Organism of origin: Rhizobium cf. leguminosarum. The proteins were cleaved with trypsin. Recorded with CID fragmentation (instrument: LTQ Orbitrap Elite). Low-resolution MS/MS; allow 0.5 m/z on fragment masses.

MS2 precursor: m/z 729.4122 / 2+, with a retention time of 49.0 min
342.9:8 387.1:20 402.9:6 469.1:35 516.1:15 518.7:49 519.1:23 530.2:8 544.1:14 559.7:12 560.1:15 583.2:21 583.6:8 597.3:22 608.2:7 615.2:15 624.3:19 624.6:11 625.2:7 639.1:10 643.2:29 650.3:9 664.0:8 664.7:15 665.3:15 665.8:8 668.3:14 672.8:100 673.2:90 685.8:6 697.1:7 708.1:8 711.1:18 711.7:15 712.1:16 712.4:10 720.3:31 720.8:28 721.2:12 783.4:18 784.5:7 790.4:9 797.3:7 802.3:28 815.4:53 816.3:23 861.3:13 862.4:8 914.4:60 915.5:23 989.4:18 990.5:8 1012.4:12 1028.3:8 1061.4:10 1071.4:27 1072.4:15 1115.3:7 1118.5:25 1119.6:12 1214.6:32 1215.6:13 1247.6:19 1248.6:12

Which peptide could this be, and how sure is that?
LPEGFVFAKPQPK
Conf.: very high, 99%

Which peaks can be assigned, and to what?
469.1 y4+ | 516.1 a5+ | 544.1 b5+ | 559.7 y10++ | 597.3 y5+ | 615.2 a6+ or y11-H2O++ | 624.3 y11++ | 643.2 b6+ | 664.0 y12-H2O++ | 668.3 y6+ | 672.8 y12++ | 720.3 p-H2O++ | 790.4 b7+ | 797.3 y7-H2O+ | 815.4 y7+ | 816.3 y7+ M+1 | 861.3 b8+ | 862.4 b8+ M+1 | 914.4 y8+ | 915.5 y8+ M+1 | 989.4 b9+ | 990.5 b9+ M+1 | 1061.4 y9+ | 1118.5 y10+ | 1119.6 y10+ M+1 | 1214.6 b11+ | 1215.6 b11+ M+1 | 1247.6 y11+ | 1248.6 y11+ M+1